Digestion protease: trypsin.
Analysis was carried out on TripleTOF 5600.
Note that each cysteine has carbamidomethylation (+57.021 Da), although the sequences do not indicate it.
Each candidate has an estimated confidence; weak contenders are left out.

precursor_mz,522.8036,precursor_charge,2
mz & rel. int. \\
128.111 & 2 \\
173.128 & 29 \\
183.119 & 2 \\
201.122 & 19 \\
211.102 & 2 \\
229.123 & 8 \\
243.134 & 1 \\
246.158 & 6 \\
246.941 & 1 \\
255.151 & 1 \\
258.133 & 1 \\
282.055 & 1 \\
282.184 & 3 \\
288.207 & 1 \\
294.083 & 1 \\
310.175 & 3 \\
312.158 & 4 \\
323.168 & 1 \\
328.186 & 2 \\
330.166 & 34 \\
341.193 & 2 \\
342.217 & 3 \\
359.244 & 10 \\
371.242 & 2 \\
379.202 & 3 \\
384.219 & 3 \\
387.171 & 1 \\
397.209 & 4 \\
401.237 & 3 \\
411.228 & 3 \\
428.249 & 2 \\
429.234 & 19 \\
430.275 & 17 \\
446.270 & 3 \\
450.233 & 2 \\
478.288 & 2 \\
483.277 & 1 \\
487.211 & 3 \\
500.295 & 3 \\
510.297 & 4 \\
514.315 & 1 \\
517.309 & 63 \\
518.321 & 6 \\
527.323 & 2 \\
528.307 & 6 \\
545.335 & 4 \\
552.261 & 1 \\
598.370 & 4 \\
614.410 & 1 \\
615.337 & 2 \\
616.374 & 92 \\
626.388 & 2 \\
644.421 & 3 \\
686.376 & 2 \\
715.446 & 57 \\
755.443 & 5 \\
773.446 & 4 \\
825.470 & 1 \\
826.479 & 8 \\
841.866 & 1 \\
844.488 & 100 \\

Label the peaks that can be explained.
mz,ion
288.21,y(2) +LR
616.37,y(5) +EAK
715.45,y(6) +V
844.49,y(7) +E
201.12,b(2) +SL
330.17,b(3) +E
429.23,b(4) +V
379.20,b(7)++ +EAK
598.37,y(5)-H2O
826.48,y(7)-H2O
312.16,b(3)-H2O
411.23,b(4)-H2O
173.13,a(2)
401.24,a(4)
243.13,int. LE
428.25,int. VEAK

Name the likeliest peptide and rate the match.
SLEVEAKLR
Estimated probability: 90%